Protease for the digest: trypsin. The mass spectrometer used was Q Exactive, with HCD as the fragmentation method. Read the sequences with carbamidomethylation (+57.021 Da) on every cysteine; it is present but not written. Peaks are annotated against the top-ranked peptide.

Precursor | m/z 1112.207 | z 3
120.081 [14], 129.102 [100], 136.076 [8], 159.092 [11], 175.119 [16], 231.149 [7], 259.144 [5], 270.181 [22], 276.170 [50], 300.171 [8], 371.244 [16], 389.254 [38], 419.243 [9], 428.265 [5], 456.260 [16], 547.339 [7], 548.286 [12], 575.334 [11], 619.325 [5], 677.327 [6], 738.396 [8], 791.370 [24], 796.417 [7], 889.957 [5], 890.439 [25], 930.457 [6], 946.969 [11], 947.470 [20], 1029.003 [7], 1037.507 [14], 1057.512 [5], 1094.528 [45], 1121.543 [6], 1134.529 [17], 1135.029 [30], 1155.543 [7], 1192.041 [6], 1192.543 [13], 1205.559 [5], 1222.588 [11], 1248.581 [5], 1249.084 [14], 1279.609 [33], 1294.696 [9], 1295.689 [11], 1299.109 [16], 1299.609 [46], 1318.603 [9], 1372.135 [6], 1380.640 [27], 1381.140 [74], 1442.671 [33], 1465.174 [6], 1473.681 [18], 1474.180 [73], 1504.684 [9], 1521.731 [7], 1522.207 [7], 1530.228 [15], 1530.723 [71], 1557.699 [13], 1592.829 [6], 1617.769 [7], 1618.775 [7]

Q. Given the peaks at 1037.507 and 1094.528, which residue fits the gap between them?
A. Gap of 57.021 observed, consistent with residue mass 57.021 for glycine (G).

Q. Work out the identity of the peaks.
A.
m/z 120.081: imm(F)
m/z 136.076: imm(Y)
m/z 159.092: imm(W)
m/z 175.119: y1
m/z 259.144: b2-NH3
m/z 276.170: b2
m/z 300.171: internal LW
m/z 371.244: b3-H2O
m/z 389.254: b3
m/z 419.243: y3
m/z 428.265: internal KLW
m/z 456.260: internal LDRA
m/z 547.339: a4
m/z 548.286: y4
m/z 575.334: b4
m/z 677.327: y5
m/z 738.396: b5
m/z 791.370: y6
m/z 796.417: b13++
m/z 890.439: y7
m/z 946.969: b15++
m/z 947.470: b15++ isotope
m/z 1037.507: y8
m/z 1094.528: y9
m/z 1134.529: y19++
m/z 1135.029: y19++ isotope
m/z 1192.041: y20++
m/z 1192.543: y20++ isotope
m/z 1205.559: y10-NH3
m/z 1222.588: y10
m/z 1248.581: y21++
m/z 1249.084: y21++ isotope
m/z 1279.609: y11
m/z 1294.696: b10
m/z 1295.689: b10 isotope
m/z 1299.109: y22++
m/z 1299.609: y22++ isotope
m/z 1372.135: y23-NH3++
m/z 1380.640: y23++
m/z 1381.140: y23++ isotope
m/z 1442.671: y12
m/z 1465.174: y24-NH3++
m/z 1473.681: y24++
m/z 1530.228: y25++
m/z 1557.699: y13

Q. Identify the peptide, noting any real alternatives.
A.
1. FKLWYTLDRAPEAWDYGQGFVNEEMIR | high

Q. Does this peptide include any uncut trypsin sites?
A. Uncut after K2 and R9; total 2.

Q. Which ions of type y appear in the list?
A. y1, y3, y4, y5, y6, y7, y8, y9, y10, y11, y12, y13, y19, y20, y21, y22, y23, y24 and y25.